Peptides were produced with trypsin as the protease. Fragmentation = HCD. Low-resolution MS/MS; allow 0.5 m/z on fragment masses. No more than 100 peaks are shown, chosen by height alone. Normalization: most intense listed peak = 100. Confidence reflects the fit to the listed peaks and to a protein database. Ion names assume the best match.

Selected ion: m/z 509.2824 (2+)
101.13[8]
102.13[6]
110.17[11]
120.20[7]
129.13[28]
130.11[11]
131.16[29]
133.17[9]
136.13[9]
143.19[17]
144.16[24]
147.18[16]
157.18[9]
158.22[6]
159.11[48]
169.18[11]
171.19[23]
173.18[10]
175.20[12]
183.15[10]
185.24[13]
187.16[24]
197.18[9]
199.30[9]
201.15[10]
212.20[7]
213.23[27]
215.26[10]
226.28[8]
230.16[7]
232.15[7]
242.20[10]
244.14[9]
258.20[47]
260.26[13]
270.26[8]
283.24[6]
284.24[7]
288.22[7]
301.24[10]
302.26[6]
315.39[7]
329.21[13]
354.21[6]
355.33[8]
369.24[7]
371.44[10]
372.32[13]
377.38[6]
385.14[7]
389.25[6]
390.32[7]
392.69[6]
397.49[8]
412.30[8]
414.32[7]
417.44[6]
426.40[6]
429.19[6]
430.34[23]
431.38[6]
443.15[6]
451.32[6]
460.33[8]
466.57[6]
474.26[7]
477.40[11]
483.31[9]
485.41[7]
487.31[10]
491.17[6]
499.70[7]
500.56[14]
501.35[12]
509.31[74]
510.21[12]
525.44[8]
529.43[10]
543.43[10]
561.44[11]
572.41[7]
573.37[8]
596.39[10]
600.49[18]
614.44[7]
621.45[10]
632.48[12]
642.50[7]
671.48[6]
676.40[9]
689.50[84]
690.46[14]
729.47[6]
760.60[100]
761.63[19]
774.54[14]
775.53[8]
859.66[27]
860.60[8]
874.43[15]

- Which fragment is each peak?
  147.18 (y1 +K); 260.26 (y2 +I); 389.25 (y3 +E); 460.33 (y4 +A); 561.44 (y5 +T); 632.48 (y6 +A); 689.50 (y7 +G); 760.60 (y8 +A); 859.66 (y9 +V); 430.34 (y9^2); 159.11 (b2 +SA); 258.20 (b3 +V); 329.21 (b4 +A); 129.13 (y1-18); 242.20 (y2-18); 372.32 (y3-17); 614.44 (y6-18); 671.48 (y7-18); 131.16 (a2); 230.16 (a3); 301.24 (a4); 500.56 (precursor-18^2); 690.46 (y7+i); 761.63 (y8+i); 860.60 (y9+i)

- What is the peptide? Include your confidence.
  SAVAGATAEIK
Probability: 0.99

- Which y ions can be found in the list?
  y1, y2, y3, y4, y5, y6, y7, y8 and y9.

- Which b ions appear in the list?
  b2, b3 and b4.

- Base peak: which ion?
  The signal at m/z 760.60 is annotated y8: the last 8 residues (AGATAEIK), charge 1+.

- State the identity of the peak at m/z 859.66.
  m/z 859.66 corresponds to y9, i.e. the last 9 residues (VAGATAEIK), charge 1+.